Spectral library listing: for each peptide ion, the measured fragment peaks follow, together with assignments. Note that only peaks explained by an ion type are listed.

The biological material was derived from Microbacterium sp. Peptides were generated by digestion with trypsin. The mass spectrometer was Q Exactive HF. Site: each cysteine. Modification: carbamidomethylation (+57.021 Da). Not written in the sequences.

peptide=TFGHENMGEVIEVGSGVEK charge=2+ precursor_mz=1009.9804
mz:147.112 int:271 y1
mz:167.093 int:256 internal-GH-CO
mz:195.087 int:321 internal-GH
mz:221.130 int:171 a2
mz:258.144 int:294 y2-H2O
mz:267.108 int:84 internal-HE
mz:276.155 int:335 y2
mz:415.209 int:285 a4
mz:432.243 int:227 y4
mz:443.203 int:368 b4
mz:519.277 int:229 y5
mz:544.253 int:98 a5
mz:572.247 int:435 b5
mz:576.297 int:999 y6
mz:675.368 int:458 y7
mz:686.286 int:97 b6
mz:804.410 int:464 y8
mz:817.322 int:389 b7
mz:917.492 int:341 y9
mz:1003.392 int:349 b9
mz:1016.555 int:255 y10
mz:1102.456 int:341 b10
mz:1202.633 int:694 y12
mz:1215.547 int:290 b11
mz:1333.663 int:215 y13
mz:1344.580 int:330 b12
mz:1443.645 int:292 b13
mz:1447.702 int:481 y14
mz:1576.747 int:330 y15
Est. probability: 99%

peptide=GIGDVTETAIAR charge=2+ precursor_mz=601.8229
mz:84.045 int:67 imm(E-H2O)
mz:86.097 int:812 imm(L/I)
mz:102.055 int:44 imm(E)
mz:143.118 int:999 a2
mz:171.113 int:344 b2
mz:173.056 int:36 internal-GD
mz:175.119 int:311 y1
mz:201.123 int:58 internal-VT
mz:203.102 int:195 internal-TE-CO
mz:231.099 int:55 internal-TE
mz:286.140 int:59 internal-IGD
mz:343.161 int:52 b4
mz:430.276 int:48 y4
mz:531.330 int:67 y5
mz:660.370 int:61 y6
mz:761.416 int:410 y7
mz:860.476 int:135 y8
mz:975.520 int:41 y9
mz:1032.536 int:369 y10
Est. probability: 99%

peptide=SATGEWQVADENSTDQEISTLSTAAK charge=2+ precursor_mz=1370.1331
mz:200.139 int:87 y2-H2O
mz:218.150 int:235 y2
mz:242.113 int:109 b3-H2O
mz:260.124 int:161 b3
mz:288.117 int:205 internal-TGE
mz:289.186 int:328 y3
mz:299.133 int:112 b4-H2O
mz:315.145 int:509 internal-WQ
mz:317.143 int:41 b4
mz:373.151 int:117 internal-GEW
mz:390.233 int:318 y4
mz:414.212 int:171 internal-WQV
mz:418.192 int:40 a5
mz:426.175 int:47 internal-EWQ-H2O
mz:428.179 int:513 b5-H2O
mz:444.189 int:52 internal-EWQ
mz:446.189 int:392 b5
mz:474.197 int:142 internal-TGEW
mz:477.266 int:867 y5
mz:590.350 int:312 y6
mz:604.273 int:92 a6
mz:614.255 int:305 b6-H2O
mz:632.265 int:347 b6
mz:691.399 int:328 y7
mz:742.310 int:269 b7-H2O
mz:760.321 int:351 b7
mz:778.430 int:999 y8
mz:841.383 int:311 b8-H2O
mz:859.396 int:394 b8
mz:891.509 int:349 y9
mz:912.418 int:119 b9-H2O
mz:930.426 int:175 b9
mz:1020.557 int:243 y10
mz:1045.471 int:49 b10
mz:1131.591 int:92 y11-NH3
mz:1148.619 int:332 y11
mz:1156.487 int:34 b11-H2O
mz:1174.489 int:49 b11
mz:1263.642 int:268 y12
mz:1364.702 int:195 y13
mz:1434.690 int:35 y14-NH3
mz:1451.722 int:347 y14
mz:1565.766 int:347 y15
mz:1676.775 int:83 y16-H2O
mz:1694.798 int:234 y16
mz:1695.796 int:296 y16 isotope
mz:1792.808 int:50 y17-NH3
mz:1809.851 int:402 y17
mz:1862.868 int:109 y18-H2O
mz:1863.855 int:177 y18-NH3
mz:1880.889 int:854 y18
mz:1961.918 int:86 y19-H2O
mz:1962.887 int:108 y19-NH3
mz:1979.937 int:354 y19
mz:1980.935 int:539 y19 isotope
mz:2090.989 int:108 y20-NH3
mz:2107.990 int:55 y20
mz:2108.989 int:130 y20 isotope
Est. probability: 99%